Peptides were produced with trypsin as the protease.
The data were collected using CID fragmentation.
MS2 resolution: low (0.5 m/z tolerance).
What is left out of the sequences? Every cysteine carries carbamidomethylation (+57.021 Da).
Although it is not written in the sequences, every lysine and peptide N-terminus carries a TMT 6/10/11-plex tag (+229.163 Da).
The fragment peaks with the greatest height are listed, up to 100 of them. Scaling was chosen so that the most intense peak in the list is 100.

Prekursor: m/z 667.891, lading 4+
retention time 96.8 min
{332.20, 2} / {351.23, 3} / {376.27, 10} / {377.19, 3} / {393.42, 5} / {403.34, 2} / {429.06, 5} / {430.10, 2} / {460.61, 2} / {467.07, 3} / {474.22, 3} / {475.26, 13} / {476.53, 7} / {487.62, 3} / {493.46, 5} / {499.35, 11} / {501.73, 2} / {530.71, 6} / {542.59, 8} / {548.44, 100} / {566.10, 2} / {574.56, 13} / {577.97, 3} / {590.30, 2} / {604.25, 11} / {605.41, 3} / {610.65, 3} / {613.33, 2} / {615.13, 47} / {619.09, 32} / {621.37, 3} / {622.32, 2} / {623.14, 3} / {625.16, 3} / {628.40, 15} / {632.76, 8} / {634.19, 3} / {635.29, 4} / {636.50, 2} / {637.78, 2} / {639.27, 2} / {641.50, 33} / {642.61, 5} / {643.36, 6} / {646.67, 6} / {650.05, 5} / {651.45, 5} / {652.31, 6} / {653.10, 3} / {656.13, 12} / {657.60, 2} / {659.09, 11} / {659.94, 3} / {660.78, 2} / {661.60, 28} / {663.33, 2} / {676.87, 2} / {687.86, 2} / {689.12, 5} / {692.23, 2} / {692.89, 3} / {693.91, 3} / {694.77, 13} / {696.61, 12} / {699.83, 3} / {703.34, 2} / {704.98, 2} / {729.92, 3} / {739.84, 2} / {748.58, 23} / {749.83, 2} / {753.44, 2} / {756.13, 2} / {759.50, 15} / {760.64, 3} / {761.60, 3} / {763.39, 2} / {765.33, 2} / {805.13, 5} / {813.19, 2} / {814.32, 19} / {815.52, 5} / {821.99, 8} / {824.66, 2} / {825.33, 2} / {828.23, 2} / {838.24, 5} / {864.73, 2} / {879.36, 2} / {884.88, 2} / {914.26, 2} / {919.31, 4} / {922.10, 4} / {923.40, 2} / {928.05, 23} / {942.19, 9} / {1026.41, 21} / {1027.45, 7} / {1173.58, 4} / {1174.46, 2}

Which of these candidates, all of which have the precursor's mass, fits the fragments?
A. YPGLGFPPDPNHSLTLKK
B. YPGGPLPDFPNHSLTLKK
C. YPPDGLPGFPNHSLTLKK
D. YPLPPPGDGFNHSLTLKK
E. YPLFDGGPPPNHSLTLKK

Choose B, YPGGPLPDFPNHSLTLKK.

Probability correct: 0.99
Peak assignments:
376.27,y1
574.56,y6(2+)
748.58,y9(2+)
499.35,y9(3+)
821.99,y10(2+)
548.44,y10(3+)
928.05,y12(2+)
619.09,y12(3+)
604.25,b4
814.32,b6
1026.41,b8
1173.58,b9
377.19,y1 13C
605.41,b4 13C
815.52,b6 13C
1027.45,b8 13C
1174.46,b9 13C